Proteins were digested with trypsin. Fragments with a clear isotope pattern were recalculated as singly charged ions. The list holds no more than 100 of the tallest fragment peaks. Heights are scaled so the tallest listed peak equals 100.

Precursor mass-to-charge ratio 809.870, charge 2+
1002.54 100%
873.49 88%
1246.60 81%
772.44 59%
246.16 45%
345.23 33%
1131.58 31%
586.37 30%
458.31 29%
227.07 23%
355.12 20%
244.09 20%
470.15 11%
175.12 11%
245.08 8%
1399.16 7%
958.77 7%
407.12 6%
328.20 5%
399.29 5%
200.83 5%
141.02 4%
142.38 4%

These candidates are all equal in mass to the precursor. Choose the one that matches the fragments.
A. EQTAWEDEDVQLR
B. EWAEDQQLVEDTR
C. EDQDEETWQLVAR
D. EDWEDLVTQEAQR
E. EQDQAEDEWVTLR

Select C (EDQDEETWQLVAR). Matched b and y ions per candidate: 1 for A, 1 for B, 11 for C, 2 for D and 2 for E.

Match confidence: 99%
Fragment ions: 1002.54 [y8] | 873.49 [y7] | 1246.60 [y10] | 772.44 [y6] | 246.16 [y2] | 345.23 [y3] | 1131.58 [y9] | 586.37 [y5] | 458.31 [y4] | 227.07 [b2-18] | 355.12 [b3-18] | 244.09 [DQ internal] | 470.15 [b4-18] | 175.12 [y1] | 245.08 [b2]